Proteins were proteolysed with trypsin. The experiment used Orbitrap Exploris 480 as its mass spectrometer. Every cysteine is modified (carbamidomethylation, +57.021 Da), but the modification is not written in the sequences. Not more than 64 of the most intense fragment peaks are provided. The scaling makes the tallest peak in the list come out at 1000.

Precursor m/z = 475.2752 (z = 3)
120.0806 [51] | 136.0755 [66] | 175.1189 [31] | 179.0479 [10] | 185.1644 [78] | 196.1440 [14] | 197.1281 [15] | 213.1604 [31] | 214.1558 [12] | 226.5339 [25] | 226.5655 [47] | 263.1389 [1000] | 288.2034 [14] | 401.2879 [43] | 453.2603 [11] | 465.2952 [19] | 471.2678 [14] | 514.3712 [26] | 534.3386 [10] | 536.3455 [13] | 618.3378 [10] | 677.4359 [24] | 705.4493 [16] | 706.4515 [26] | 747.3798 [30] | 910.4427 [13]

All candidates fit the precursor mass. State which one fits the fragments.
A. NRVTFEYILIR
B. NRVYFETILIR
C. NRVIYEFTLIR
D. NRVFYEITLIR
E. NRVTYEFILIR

NRVTFEYILIR, listed as A. b and y ions that find a matching peak: 9 for A, 5 for B, 3 for C, 3 for D and 6 for E.

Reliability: 99%
Explained peaks:
120.0806: F immonium
136.0755: Y immonium
175.1189: y(1)
288.2034: y(2)
401.2879: y(3)
453.2603: b(4)-H2O
471.2678: b(4)
514.3712: y(4)
618.3378: b(5)
677.4359: y(5)
747.3798: b(6)
910.4427: b(7)